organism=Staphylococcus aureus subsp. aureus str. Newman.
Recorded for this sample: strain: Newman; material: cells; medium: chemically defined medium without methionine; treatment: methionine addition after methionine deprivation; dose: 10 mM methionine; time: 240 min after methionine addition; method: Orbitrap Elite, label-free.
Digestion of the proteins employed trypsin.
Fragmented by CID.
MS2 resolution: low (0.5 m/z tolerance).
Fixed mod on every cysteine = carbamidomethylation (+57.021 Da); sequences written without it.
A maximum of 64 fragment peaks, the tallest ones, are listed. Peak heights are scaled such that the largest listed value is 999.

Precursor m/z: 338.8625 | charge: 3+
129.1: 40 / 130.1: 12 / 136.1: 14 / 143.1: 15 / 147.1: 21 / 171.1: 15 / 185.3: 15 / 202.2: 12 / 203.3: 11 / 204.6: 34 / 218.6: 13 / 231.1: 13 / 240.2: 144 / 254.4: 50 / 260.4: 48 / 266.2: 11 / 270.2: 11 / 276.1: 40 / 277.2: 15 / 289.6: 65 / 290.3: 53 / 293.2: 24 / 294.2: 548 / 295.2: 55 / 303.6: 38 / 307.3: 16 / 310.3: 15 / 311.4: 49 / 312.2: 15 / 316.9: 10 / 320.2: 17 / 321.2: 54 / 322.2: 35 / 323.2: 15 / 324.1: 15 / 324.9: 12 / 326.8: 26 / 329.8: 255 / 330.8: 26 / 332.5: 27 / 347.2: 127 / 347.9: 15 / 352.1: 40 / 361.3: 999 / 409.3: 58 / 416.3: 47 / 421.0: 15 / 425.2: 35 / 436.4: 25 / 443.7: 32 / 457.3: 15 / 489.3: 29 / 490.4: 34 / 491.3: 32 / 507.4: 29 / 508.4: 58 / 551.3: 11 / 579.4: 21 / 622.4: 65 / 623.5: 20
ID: HKGIAVDFK (0.99)
Mods: none
Elemental formula: C47H75N13O12
Calculated mass: 1013.5658 Da
Precursor error: -0.1 ppm
Protein's organism: Staphylococcus aureus
Stretches of unproven order: H1-G3
Matched peaks: y1 at 147.1, y2 at 294.2, y6^2 at 347.2, b7^2 at 361.3, y3 at 409.3, b4 at 436.4, b5 at 507.4, y4 at 508.4, y5 at 579.4